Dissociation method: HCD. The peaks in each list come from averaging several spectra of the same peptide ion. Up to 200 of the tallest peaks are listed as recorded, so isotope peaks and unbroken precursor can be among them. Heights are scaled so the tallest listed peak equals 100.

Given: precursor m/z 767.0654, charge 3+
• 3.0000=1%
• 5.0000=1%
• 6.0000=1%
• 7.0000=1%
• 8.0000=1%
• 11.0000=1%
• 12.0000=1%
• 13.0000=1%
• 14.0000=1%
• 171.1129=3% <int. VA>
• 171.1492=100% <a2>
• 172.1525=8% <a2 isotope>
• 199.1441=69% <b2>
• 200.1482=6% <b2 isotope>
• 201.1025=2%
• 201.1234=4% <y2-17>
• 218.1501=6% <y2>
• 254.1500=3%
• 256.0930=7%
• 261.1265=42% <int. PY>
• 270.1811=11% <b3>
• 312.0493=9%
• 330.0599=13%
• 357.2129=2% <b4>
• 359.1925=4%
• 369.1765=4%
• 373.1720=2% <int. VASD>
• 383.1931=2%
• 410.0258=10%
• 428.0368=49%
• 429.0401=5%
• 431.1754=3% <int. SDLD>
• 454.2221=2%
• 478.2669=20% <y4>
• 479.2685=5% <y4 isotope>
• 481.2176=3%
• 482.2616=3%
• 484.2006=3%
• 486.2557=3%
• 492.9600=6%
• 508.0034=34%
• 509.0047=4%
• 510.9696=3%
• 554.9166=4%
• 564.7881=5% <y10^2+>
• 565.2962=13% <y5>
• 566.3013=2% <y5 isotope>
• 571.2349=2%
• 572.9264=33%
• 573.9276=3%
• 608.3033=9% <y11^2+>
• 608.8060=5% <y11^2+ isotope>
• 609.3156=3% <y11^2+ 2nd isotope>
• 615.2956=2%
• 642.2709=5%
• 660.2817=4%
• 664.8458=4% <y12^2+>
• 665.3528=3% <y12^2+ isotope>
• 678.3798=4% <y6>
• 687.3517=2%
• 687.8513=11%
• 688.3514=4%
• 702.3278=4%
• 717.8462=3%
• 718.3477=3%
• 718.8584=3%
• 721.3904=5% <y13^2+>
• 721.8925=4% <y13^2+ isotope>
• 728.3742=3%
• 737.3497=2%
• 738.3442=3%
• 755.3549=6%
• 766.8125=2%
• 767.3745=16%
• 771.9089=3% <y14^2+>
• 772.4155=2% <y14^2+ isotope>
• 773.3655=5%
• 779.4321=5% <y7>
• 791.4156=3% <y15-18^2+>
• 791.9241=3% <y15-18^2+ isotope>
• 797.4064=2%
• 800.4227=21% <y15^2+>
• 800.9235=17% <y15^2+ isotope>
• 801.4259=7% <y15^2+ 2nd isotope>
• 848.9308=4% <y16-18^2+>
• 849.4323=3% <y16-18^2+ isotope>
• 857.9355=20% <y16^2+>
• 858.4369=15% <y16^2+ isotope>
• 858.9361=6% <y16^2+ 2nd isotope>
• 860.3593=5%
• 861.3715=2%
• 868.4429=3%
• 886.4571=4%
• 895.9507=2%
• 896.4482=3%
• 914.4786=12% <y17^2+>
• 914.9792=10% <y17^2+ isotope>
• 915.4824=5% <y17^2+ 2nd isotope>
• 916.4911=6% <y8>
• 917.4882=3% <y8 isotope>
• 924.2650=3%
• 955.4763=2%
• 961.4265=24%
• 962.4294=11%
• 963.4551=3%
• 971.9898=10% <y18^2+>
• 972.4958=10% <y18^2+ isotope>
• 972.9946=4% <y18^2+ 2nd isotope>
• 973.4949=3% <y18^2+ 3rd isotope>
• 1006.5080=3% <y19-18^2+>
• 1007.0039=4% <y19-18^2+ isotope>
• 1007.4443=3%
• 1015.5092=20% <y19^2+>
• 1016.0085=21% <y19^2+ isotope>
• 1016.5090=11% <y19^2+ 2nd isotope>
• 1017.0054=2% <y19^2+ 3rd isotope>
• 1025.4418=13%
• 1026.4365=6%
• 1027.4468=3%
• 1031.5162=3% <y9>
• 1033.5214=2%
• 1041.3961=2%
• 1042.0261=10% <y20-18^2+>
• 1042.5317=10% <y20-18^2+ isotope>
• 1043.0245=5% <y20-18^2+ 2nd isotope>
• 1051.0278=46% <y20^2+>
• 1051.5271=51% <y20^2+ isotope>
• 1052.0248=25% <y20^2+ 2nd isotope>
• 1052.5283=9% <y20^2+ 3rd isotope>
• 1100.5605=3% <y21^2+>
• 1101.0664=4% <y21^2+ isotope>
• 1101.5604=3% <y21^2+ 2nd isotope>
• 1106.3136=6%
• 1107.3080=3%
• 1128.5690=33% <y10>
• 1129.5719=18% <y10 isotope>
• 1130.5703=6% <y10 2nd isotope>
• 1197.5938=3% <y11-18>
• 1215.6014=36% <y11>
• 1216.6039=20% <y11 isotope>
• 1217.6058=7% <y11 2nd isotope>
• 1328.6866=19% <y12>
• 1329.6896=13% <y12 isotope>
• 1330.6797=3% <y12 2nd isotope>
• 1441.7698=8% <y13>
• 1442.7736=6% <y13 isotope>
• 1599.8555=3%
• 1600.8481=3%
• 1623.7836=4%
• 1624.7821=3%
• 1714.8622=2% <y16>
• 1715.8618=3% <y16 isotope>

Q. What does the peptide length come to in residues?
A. Residue count: 22.

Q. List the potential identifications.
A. VVASDLDGTLLSPDHTLSPYAK (prob. 99%)

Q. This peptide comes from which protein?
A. Pyridoxal phosphate phosphatase YigL (yigL, P27848), residues 4 to 25.